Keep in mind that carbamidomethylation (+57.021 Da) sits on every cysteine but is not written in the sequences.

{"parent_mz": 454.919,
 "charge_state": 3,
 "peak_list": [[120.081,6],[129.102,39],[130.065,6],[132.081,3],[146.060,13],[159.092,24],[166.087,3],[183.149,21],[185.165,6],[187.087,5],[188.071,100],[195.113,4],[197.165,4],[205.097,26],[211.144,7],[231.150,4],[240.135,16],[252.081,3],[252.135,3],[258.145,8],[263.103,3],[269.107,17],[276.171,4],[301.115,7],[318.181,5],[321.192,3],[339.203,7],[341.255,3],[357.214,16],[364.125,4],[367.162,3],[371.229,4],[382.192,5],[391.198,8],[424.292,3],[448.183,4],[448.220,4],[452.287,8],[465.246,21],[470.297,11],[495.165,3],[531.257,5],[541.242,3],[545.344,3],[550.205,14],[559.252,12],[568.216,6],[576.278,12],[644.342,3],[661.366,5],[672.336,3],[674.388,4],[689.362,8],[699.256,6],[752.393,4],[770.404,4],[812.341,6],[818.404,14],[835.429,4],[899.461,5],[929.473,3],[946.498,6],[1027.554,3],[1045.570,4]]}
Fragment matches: 120.081 = imm F, 159.092 = imm W, 187.087 = y1-H2O, 205.097 = y1, 276.171 = b2, 301.115 = int DGQ, 318.181 = y2, 339.203 = int EKV-H2O, 341.255 = int KVI, 357.214 = int EKV, 371.229 = int IEK, 391.198 = b3, 448.183 = int FDGQ, 448.220 = b4, 470.297 = int IEKV, 545.344 = y4, 559.252 = b5-NH3, 576.278 = b5, 661.366 = a6, 672.336 = b6-NH3, 674.388 = y5, 689.362 = b6, 818.404 = b7, 929.473 = b8-NH3, 946.498 = b8, 1027.554 = b9-H2O, 1045.570 = b9
Shortlist:
1. KFDGQIEKVIW, 0.99
Elemental formula: C65H99N15O17
Monoisotopic mass: 1361.7343 Da
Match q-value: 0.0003
Neutral mass: 1361.735 Da

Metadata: The sample derives from Caenorhabditis elegans. Proteolytic enzyme: chymotrypsin.